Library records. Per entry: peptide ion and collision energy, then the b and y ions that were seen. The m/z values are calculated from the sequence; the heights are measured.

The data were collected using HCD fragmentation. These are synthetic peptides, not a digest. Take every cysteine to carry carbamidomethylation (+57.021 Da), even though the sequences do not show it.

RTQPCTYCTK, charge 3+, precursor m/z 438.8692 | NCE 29
<peaks>
(147.113,78) <y(1)>
(248.160,120) <y(2)>
(258.156,216) <b(2)>
(386.215,999) <b(3)>
(408.191,257) <y(3)>
(465.196,148) <y(7) 2+>
(483.267,66) <b(4)>
(571.254,206) <y(4)>
(643.298,38) <b(5)>
(672.302,387) <y(5)>
(832.333,126) <y(6)>
(929.386,80) <y(7)>
</peaks>

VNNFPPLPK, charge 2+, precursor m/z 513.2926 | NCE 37
<peaks>
(147.113,71) <y(1)>
(214.119,298) <b(2)>
(244.166,495) <y(2)>
(276.181,21) <y(5) 2+>
(328.162,104) <b(3)>
(349.715,3) <y(6) 2+>
(357.250,43) <y(3)>
(454.302,178) <y(4)>
(475.230,11) <b(4)>
(551.355,999) <y(5)>
(698.424,105) <y(6)>
(782.420,8) <b(7)>
(812.466,85) <y(7)>
(926.509,51) <y(8)>
</peaks>

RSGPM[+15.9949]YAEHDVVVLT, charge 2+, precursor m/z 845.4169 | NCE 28
<peaks>
(120.066,2) <y(1)>
(233.150,17) <y(2)>
(244.140,3) <b(2)>
(332.218,6) <y(3)>
(431.286,3) <y(4)>
(523.230,40) <b(9) 2+>
(545.250,9) <b(5)>
(580.743,598) <b(10) 2+>
(630.277,840) <b(11) 2+>
(679.812,999) <b(12) 2+>
(708.313,8) <b(6)>
(729.346,546) <b(13) 2+>
(779.350,12) <b(7)>
(782.441,5) <y(7)>
(785.888,134) <b(14) 2+>
(908.393,28) <b(8)>
(1045.452,11) <b(9)>
(1160.479,11) <b(10)>
(1259.547,12) <b(11)>
(1358.616,13) <b(12)>
(1457.684,6) <b(13)>
</peaks>

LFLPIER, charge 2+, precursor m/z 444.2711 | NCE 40
<peaks>
(175.119,516) <y(1)>
(257.653,182) <y(4) 2+>
(261.160,397) <b(2)>
(304.162,95) <y(2)>
(417.246,140) <y(3)>
(514.298,999) <y(4)>
(627.382,407) <y(5)>
(774.451,170) <y(6)>
</peaks>